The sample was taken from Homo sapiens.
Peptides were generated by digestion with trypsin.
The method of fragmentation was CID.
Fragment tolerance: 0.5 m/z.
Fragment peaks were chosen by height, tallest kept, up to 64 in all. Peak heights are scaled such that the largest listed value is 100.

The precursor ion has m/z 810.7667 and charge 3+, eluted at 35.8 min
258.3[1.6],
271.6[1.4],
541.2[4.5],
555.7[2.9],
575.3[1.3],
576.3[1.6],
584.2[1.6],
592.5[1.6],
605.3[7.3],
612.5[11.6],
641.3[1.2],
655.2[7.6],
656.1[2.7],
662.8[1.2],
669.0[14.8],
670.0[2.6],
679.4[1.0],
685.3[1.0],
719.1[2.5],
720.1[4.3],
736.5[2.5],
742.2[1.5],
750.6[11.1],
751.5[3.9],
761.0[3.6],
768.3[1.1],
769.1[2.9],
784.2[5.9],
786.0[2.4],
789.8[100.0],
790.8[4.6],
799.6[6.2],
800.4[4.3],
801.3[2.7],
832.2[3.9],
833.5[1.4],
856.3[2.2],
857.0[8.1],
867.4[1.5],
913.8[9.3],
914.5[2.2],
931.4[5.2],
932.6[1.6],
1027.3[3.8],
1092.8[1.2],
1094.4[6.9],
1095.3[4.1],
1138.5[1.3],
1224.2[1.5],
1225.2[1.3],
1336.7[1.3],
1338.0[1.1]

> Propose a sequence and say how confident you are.
(tmt)-ERPALNAQGGIYVINPEM(ox)GR (confidence 98%)

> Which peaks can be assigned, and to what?
m/z 605.3: y5
m/z 719.1: y6
m/z 832.2: y7
m/z 931.4: y8
m/z 1094.4: y9
m/z 761.0: y14++
m/z 612.5: b10++
m/z 1336.7: b11
m/z 669.0: b11++
m/z 750.6: b12++
m/z 857.0: b14++
m/z 913.8: b15++
m/z 932.6: y8 iso1
m/z 1095.3: y9 iso1

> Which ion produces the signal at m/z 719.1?
Peak m/z 719.1 -> y6: the last 6 residues (NPEMGR), charge 1+.

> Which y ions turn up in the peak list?
y5, y6, y7, y8, y9 and y14.

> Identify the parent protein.
Microfibril-associated glycoprotein 3 (MFAP3, P55082), residues 273 to 292.